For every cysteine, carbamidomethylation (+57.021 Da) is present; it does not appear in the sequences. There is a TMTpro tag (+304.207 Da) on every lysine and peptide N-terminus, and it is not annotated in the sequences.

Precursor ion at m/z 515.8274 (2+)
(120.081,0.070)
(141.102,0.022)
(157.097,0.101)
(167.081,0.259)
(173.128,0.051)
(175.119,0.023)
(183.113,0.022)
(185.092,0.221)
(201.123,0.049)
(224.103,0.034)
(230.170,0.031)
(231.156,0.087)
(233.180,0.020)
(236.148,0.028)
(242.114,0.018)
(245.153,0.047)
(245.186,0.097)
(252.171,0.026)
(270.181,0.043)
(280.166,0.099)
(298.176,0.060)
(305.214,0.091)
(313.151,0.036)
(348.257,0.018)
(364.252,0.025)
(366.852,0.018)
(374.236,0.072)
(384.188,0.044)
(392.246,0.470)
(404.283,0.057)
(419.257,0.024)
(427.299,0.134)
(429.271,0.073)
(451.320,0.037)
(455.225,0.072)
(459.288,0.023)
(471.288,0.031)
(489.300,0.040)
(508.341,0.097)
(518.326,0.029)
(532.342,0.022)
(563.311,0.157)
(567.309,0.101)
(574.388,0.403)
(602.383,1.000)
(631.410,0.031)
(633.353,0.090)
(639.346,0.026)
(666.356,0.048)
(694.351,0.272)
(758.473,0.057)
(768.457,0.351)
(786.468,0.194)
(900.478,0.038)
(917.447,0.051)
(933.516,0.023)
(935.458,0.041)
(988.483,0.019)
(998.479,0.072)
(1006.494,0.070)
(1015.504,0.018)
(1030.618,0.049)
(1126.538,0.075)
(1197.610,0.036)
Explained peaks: y2 +LL 245.186, y4 +PS 429.271, b1 +S 392.246, b2 +P 489.300, b3 +L 602.383, b5 +PS 786.468, b2-H2O 471.288, b5-H2O 768.457, a1 364.252, a3 574.388, a5 758.473, internal-PS-CO 157.097, internal-PS-H2O 167.081, internal-SL-CO 173.128, internal-SL-H2O 183.113, internal-PS 185.092, internal-SL 201.123, internal-LPS-H2O 280.166, internal-LPS 298.176, whole tag 305.214
Possible peptides:
- SPLPSLL (prob. 80%)
- SPIPSIL (prob. 10%)
Measured neutral mass: 1029.640 Da

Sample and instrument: Species sampled: Rattus norvegicus. Recorded for this sample: material: hippocampus; time: aged (70 weeks old at start); tmt mix: ethanol gavage and water gavage rats; fraction: 10. Enzymatic digestion was performed using trypsin. Mass spectrometer: Q Exactive HF.